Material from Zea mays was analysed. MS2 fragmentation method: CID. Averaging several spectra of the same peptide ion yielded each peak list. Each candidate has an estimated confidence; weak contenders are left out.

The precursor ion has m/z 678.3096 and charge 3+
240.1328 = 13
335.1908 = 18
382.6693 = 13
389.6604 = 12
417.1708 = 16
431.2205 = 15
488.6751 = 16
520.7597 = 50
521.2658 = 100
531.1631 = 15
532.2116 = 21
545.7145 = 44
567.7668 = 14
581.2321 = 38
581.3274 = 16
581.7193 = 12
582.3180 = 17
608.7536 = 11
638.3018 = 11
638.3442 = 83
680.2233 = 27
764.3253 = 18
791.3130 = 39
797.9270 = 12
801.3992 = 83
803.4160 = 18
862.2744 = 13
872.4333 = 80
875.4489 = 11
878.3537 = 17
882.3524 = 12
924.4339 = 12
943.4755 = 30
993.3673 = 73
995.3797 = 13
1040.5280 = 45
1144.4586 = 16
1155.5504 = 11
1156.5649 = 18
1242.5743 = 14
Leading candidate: MHM(+15.99)DFISDPAAYGFVTSK [low]; alternatively M(+15.99)HMDFISDPAAYGFVTSK [low]
These differ only in where the modification sits.
Assignments for the first candidate: 240.1328 (PAA internal); 335.1908 (y3); 520.7597 (y10++); 531.1631 (b4); 545.7145 (b9++); 581.2321 (b10++); 581.3274 (y5); 638.3442 (y6); 791.3130 (b6); 801.3992 (y7); 872.4333 (y8); 878.3537 (b7); 943.4755 (y9); 993.3673 (b8); 1040.5280 (y10); 1155.5504 (y11); 1242.5743 (y12)